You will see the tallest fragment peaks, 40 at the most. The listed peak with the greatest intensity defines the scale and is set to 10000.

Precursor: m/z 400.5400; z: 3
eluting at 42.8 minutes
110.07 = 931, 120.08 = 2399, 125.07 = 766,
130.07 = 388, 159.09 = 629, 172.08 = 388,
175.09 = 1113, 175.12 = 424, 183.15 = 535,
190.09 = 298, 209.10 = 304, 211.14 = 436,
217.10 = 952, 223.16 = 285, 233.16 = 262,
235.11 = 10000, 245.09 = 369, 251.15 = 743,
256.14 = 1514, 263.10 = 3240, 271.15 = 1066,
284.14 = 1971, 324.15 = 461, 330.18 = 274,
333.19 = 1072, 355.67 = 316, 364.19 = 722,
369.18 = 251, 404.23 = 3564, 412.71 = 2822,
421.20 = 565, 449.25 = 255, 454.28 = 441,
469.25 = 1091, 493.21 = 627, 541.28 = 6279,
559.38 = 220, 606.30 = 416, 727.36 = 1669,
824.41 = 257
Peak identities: a2 at 235.11, y5 at 541.28, y4 at 404.23, b2 at 263.10, y7(2+) at 412.71, imm. F at 120.08, internal PW at 284.14, y6 at 727.36, internal PW-CO at 256.14, y8(2+) at 469.25, y3 at 333.19, y5(2+) at 271.15, imm. H at 110.07, y6(2+) at 364.19, imm. W at 159.09, internal PWH at 421.20, internal LP-CO at 183.15, internal WH at 324.15, internal LP at 211.14, y1 at 175.12, b2-H2O at 245.09, y6-NH3(2+) at 355.67, internal HA at 209.10, y7 at 824.41
Rank 1: DFLPWHAASR
Confidence in the match: 0.90
Other possibilities: nothing close
Modified residues: none; Theoretical neutral mass: 1198.5883 Da; Cleavages seen: 7 of 9; Order taken from the database: D1-F2, A8-S9

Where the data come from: This one is from Homo sapiens. The protease used was trypsin. Fragmentation method: HCD.